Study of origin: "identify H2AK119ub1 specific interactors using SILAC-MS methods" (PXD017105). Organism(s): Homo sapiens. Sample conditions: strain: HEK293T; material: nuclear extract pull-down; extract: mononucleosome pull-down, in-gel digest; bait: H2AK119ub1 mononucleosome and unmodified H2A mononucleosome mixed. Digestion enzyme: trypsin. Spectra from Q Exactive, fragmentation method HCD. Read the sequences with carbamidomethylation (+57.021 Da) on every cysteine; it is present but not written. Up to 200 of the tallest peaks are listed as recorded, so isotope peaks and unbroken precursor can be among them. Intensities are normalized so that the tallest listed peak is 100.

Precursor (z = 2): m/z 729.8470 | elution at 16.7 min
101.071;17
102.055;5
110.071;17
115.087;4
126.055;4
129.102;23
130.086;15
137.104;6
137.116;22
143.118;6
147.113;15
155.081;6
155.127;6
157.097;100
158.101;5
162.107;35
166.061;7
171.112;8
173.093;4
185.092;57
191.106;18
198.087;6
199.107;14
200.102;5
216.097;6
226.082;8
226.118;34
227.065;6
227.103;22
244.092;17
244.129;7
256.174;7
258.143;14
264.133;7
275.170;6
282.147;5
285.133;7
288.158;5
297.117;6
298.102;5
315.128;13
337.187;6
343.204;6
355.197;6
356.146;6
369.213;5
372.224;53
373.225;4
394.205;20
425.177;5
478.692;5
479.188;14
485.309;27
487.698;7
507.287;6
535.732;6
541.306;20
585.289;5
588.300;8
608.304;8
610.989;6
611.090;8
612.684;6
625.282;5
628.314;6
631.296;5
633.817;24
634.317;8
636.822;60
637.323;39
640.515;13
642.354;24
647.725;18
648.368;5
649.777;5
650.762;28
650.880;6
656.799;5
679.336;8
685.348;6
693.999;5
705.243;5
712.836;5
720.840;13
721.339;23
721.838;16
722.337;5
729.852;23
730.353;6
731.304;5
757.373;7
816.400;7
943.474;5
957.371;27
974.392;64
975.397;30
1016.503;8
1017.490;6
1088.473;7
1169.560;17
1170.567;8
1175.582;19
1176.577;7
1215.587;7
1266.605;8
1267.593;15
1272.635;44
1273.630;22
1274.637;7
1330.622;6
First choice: QDAQSLHGDIPQK with a sodium ion in place of a proton (+21.982 Da) (unlocalised) (90%)
From protein: Nucleolar RNA helicase 2 (DDX21, Q9NR30)
Ions assigned:
101.071,a1
110.071,imm H
129.102,y1-H2O
130.086,y1-NH3
147.113,y1
216.097,a2
226.082,b2-H2O
227.065,b2-NH3
244.092,b2
258.143,y2-NH3
275.170,y2
297.117,b3-H2O
298.102,b3-NH3
315.128,b3
355.197,y3-NH3
372.224,y3
373.225,y3 13C
425.177,b4-H2O
478.692,b9-H2O++
479.188,b9-NH3++
485.309,y4
487.698,b9++
535.732,b10-NH3++
608.304,y11++
625.282,b6-H2O
656.799,b12++
679.336,y6
720.840,precursor-H2O++
721.339,precursor-NH3++
721.838,precursor-NH3++ 13C
722.337,precursor-NH3++ 13C2
729.852,precursor++
730.353,precursor++ 13C
816.400,y7
957.371,b9-NH3
974.392,b9
975.397,b9 13C
1016.503,y9
1215.587,y11
1330.622,y12